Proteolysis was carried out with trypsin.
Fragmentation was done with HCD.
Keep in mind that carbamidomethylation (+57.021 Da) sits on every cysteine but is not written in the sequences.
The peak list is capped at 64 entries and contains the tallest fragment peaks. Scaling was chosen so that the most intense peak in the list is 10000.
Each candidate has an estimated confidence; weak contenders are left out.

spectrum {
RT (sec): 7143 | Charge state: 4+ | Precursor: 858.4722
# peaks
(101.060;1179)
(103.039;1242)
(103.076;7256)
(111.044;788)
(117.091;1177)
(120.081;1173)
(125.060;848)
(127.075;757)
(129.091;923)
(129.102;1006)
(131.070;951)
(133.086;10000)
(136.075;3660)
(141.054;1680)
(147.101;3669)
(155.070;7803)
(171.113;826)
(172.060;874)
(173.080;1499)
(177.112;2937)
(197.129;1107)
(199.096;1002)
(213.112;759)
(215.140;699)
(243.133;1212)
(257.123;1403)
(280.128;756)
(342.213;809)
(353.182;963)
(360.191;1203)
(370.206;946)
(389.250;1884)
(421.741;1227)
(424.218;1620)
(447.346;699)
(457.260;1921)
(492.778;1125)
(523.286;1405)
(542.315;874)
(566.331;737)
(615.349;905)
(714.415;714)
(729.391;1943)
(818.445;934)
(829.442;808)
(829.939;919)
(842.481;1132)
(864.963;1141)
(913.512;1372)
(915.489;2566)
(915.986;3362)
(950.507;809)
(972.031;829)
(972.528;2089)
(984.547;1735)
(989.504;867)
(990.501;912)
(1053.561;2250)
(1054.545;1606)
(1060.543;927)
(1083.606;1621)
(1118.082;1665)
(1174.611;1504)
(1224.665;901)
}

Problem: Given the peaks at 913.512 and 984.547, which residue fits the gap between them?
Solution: The spacing comes out at 71.035. That corresponds to alanine (A), residue mass 71.037.

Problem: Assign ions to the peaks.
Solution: y3 +NKK 389.250 | y7 818.445 | y9 +GN 989.504 | y10 +A 1060.543 | y15++ 829.442 | y16++ +A 864.963 | y17++ +T 915.489 | y18++ +L 972.031 | y19++ +Y 1053.561 | y20++ +E 1118.082 | y21++ +L 1174.611 | b2 +IG 171.113 | b5 +AGA 370.206 | b7 +PV 566.331 | b8 +Y 729.391 | b9 +L 842.481 | b10 +A 913.512 | b11 +A 984.547 | b12 +V 1083.606 | y1-H2O 129.102 | a5 342.213 | int GAGA 257.123 | int PVY 360.191 | int PVYLAA 615.349 | Y immonium 136.075 | y15++ isotope 829.939 | y17++ isotope 915.986 | y9 isotope 990.501

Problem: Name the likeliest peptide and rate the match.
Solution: IGAGAPVYLAAVLEYLTAEILELAGNASRDNKK
Certainty: very high

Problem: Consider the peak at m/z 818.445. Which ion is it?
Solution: At m/z 818.445 the ion is y7, which denotes the last 7 residues (ASRDNKK), charge 1+.

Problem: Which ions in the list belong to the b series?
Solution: b2, b5, b7, b8, b9, b10, b11 and b12.

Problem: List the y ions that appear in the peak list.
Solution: y3, y7, y9, y10, y15, y16, y17, y18, y19, y20 and y21.

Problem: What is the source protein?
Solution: Histone H2A type 1-A (H2AC1, Q96QV6), residues 44 to 76.